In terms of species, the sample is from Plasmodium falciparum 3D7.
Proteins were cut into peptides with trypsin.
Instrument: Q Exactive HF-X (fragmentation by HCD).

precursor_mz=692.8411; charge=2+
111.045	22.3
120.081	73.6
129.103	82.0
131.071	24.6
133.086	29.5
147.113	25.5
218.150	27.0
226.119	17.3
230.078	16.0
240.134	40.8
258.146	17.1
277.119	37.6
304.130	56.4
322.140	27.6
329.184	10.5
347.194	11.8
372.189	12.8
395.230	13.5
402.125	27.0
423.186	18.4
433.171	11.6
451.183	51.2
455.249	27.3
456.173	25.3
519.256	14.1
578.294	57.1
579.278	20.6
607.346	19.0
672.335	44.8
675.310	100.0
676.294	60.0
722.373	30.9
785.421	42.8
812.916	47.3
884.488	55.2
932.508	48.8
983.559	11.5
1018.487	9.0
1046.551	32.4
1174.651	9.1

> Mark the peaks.
m/z 147.113: y1+ +K
m/z 395.230: y3+ +TF
m/z 672.335: y6+ +GGY
m/z 785.421: y7+ +L
m/z 884.488: y8+ +V
m/z 983.559: y9+ +V
m/z 402.125: b4+
m/z 129.103: y1-H2O+
m/z 304.130: internal GYT-H2O
m/z 322.140: internal GYT
m/z 120.081: immonium F

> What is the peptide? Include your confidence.
GDNDVVLGGYTFK (prob. 99%)

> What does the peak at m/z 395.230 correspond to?
m/z 395.230 is assigned as y3+, that is, the last 3 residues (TFK), charge 1+.

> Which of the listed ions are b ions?
b4.

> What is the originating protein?
Acyl-CoA synthetase (PF3D7_1238800, Q8I535), residues 101 to 113.